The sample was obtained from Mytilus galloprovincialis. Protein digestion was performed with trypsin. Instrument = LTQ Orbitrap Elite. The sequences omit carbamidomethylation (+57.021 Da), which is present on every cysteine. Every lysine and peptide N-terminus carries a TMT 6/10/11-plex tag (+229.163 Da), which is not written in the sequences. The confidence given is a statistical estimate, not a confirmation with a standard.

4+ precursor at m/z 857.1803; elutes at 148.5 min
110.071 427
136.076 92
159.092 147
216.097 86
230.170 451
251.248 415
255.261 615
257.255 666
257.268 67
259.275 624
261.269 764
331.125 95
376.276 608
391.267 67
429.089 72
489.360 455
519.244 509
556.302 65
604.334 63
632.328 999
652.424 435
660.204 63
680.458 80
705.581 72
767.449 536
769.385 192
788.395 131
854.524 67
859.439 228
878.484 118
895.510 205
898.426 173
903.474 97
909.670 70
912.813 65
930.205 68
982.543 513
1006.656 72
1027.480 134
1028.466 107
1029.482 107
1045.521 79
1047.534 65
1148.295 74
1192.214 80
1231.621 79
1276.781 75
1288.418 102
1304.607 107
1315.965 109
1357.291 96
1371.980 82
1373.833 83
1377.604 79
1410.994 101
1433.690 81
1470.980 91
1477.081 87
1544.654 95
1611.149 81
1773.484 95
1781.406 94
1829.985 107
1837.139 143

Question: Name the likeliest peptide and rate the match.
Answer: CEIHEEWAEGKEDMLQSQDYLK
Confidence in the match: 0.99

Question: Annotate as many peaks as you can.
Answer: 110.071 imm. H; 136.076 imm. Y; 159.092 imm. W; 216.097 internal QS; 230.170 cleaved tag; 331.125 internal SQD; 376.276 y(1); 489.360 y(2); 519.244 b(2); 604.334 a(3); 632.328 b(3); 652.424 y(3); 767.449 y(4); 769.385 b(4); 878.484 y(5)-NH3; 895.510 y(5); 898.426 b(5); 982.543 y(6); 1027.480 b(6)